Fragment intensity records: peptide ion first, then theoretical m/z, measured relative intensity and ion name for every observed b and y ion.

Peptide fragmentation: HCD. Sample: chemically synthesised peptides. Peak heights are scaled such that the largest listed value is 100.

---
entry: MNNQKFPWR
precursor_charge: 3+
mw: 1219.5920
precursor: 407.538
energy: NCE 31
mzs: [175.119, 229.629, 246.091, 360.134, 361.198, 458.251, 545.283, 605.319, 733.414, 861.473]
intensities: [30, 12, 5, 2, 13, 100, 8, 42, 17, 8]
assignment: ["y1", "y3++", "b2", "b3", "y2", "y3", "y8++", "y4", "y5", "y6"]

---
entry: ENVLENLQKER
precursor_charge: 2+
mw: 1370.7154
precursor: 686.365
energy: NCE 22
mzs: [175.119, 244.093, 304.162, 343.161, 432.257, 456.245, 458.746, 515.288, 560.315, 564.822, 585.288, 621.844, 673.399, 699.331, 787.442, 812.415, 916.485, 940.473, 1029.569, 1128.637, 1197.611]
intensities: [41, 77, 29, 92, 28, 23, 4, 41, 36, 64, 24, 52, 25, 8, 85, 12, 100, 4, 96, 18, 22]
assignment: ["y1", "b2", "y2", "b3", "y3", "b4", "y7++", "y8++", "y4", "y9++", "b5", "y10++", "y5", "b6", "y6", "b7", "y7", "b8", "y8", "y9", "b10"]

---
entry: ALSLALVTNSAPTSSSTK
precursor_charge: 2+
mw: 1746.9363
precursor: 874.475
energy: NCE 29
mzs: [147.113, 185.128, 272.160, 335.193, 385.245, 422.225, 456.282, 509.257, 569.366, 668.434, 707.357, 778.394, 865.426, 979.469, 1080.517, 1179.585, 1292.669, 1363.706]
intensities: [15, 19, 33, 7, 20, 9, 47, 9, 26, 13, 86, 31, 39, 39, 100, 72, 46, 24]
assignment: ["y1", "b2", "b3", "y3", "b4", "y4", "b5", "y5", "b6", "b7", "y7", "y8", "y9", "y10", "y11", "y12", "y13", "y14"]

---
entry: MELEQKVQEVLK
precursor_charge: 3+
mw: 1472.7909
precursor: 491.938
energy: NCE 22
mzs: [147.113, 260.197, 261.090, 308.687, 358.221, 359.265, 374.174, 380.189, 422.269, 429.723, 488.308, 493.752, 503.217, 550.819, 558.274, 607.361, 616.366, 631.276, 664.350, 671.882, 715.435, 759.371, 843.530, 971.588, 1214.609]
intensities: [2, 1, 28, 1, 1, 1, 3, 1, 1, 1, 1, 1, 2, 12, 1, 100, 4, 1, 1, 52, 3, 1, 1, 1, 1]
assignment: ["y1", "y2", "b2", "y5++", "y6++", "y3", "b3", "b6++", "y7++", "b7++", "y4", "b8++", "b4", "y9++", "b9++", "y10++", "y5", "b5", "b11++", "y11++", "y6", "b6", "y7", "y8", "b10"]